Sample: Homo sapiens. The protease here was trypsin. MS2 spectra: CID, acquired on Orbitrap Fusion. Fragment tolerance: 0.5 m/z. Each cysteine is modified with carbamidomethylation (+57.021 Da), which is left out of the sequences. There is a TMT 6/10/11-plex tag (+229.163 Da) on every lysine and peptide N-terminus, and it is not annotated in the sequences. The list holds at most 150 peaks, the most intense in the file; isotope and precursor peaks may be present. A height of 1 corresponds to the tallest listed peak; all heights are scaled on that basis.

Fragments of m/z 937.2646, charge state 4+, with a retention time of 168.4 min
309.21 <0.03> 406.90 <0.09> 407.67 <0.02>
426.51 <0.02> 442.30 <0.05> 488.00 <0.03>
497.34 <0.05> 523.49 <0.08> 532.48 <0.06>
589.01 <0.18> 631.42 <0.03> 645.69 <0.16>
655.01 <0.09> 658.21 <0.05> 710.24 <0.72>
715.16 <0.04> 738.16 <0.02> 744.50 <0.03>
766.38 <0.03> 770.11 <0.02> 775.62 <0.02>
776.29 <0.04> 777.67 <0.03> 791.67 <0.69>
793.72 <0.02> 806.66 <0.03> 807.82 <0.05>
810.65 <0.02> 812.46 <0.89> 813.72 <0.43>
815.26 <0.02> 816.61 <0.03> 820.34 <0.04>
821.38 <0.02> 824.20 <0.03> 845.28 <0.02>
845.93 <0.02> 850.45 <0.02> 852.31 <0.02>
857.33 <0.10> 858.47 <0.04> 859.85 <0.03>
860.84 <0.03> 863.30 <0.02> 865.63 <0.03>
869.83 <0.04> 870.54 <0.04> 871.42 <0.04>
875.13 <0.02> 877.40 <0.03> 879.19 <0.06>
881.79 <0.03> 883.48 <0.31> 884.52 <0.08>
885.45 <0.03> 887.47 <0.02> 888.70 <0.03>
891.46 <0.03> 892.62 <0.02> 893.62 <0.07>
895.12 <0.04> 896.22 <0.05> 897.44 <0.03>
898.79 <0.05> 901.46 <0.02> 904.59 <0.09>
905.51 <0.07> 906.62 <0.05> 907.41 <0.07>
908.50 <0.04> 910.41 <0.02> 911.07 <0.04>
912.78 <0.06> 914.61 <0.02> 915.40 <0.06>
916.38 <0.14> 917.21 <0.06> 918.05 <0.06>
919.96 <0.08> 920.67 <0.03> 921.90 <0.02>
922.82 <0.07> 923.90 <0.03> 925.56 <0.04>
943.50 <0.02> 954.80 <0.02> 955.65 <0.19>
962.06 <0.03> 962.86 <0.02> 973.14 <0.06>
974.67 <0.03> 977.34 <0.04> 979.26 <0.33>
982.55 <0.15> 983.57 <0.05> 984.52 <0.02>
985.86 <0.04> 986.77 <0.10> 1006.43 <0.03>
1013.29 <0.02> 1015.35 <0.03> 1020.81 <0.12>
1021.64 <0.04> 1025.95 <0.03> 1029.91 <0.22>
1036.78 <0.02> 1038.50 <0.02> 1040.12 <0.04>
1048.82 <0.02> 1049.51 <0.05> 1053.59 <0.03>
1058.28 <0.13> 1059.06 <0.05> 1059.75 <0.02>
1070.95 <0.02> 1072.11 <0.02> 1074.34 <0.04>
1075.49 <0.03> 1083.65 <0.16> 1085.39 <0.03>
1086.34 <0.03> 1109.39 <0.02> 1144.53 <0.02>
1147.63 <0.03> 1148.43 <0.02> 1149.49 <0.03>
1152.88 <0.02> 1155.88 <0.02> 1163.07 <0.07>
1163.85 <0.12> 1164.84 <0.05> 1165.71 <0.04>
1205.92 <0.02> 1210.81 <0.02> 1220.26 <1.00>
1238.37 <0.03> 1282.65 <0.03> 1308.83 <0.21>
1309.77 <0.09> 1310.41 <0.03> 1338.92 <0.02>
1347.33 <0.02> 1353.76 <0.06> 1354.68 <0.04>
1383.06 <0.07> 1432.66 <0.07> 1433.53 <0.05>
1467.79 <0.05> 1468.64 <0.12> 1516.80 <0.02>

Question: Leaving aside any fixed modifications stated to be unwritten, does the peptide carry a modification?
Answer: Negative.

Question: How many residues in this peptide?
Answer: Peptide length = 34 residues.

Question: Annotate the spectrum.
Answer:
| m/z | ion |
|---|---|
| 406.90 | y8²⁺ |
| 589.01 | b9²⁺ |
| 645.69 | b10²⁺ |
| 655.01 | y14²⁺ |
| 710.24 | b11²⁺ |
| 791.67 | b12²⁺ |
| 812.46 | y8 |
| 883.48 | y9 |
| 884.52 | y9 M+1 |
| 904.59 | b14²⁺ |
| 982.55 | y10 |
| 983.57 | y10 M+1 |
| 1020.81 | b16-H2O²⁺ |
| 1029.91 | b16²⁺ |
| 1053.59 | y11 |
| 1058.28 | b17²⁺ |
| 1308.83 | y14 |
| 1309.77 | y14 M+1 |

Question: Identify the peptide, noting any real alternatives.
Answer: LLHINATALLEYPEYSGPLLPASAVAPGPSALDR - secure, 99%

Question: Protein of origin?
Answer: FAST kinase domain-containing protein 4 (TBRG4, Q969Z0), residues 454 to 487.

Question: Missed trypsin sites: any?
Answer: Zero missed sites.

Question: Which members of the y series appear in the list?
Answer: y8, y9, y10, y11 and y14.